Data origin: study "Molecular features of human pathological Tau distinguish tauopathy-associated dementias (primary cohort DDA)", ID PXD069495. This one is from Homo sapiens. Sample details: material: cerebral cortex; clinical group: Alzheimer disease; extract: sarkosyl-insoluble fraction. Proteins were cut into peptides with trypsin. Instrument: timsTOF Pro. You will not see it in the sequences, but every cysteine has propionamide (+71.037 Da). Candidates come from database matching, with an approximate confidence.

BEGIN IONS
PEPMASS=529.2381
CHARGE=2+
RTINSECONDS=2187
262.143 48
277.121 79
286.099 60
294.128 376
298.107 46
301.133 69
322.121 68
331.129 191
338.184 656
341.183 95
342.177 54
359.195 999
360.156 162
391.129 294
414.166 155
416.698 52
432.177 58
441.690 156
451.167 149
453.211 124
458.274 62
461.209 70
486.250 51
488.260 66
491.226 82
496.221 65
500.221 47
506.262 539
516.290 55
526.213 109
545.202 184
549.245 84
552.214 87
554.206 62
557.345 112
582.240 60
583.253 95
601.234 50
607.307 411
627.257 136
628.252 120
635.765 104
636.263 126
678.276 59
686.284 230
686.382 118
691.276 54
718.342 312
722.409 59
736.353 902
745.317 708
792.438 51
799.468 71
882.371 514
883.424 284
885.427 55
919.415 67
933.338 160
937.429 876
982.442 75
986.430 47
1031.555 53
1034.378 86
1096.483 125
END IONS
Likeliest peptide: CFETFPDK
Certainty: firm
Modified residues: only the fixed ones; Formula: C48H68N10O15S; Calculated monoisotopic mass: 1056.4586 Da; Precursor error: +2.8 ppm; Bonds covered: 6 of 7; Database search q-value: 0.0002; Protein match: Glycogen phosphorylase, brain form (PYGB, P11216); Taxon: Homo sapiens; Cleavage: one end was not made by the enzyme; Order not fixed by the main ion series: D7-K8
Labelled peaks: 262.14 y2+, 294.13 a2+, 322.12 b2+, 341.18 y3-H2O+, 359.20 y3+, 360.16 int(FPD), 451.17 b3+, 506.26 y4+, 552.21 b4+, 607.31 y5+, 718.34 y6-H2O+, 736.35 y6+, 883.42 y7+